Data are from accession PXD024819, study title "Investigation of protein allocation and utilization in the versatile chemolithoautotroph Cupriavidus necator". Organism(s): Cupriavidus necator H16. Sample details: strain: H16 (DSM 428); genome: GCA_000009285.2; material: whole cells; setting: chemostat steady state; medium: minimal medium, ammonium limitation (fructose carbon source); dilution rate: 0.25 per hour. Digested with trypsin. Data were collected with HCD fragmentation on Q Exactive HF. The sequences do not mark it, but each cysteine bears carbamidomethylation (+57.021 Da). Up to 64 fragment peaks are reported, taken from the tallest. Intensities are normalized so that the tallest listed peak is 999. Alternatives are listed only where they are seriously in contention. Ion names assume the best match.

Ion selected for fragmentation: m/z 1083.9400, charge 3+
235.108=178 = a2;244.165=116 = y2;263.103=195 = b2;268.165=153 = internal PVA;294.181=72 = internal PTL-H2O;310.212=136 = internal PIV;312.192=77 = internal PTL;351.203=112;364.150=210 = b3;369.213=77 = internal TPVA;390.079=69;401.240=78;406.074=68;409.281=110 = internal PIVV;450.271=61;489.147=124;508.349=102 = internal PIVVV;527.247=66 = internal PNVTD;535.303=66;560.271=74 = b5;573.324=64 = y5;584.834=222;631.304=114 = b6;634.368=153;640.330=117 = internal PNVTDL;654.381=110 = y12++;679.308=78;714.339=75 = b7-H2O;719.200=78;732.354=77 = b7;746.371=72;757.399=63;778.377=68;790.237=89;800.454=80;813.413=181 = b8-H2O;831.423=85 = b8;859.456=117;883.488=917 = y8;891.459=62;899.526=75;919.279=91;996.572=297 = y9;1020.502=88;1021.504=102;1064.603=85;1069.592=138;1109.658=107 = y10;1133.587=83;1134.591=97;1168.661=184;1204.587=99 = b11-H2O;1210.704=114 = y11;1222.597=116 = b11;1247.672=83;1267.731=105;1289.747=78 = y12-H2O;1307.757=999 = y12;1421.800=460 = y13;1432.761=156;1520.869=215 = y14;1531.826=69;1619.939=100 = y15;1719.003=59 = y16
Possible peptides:
- DFTPVATVYDLPIVVVVNPTLLPNVTDLPK	secure, 99%
Modified residues: none | Formula: C153H245N33O44 | Calculated mass: 3248.7948 Da | Error: +1.0 ppm | Bonds covered: 18 of 29 | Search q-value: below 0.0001 | Observed mass: 3248.798 Da | Order taken from the database: D1-F2, P4-V5, Y9-L11, P12-V14, P23-V25, T26-L28, P29-K30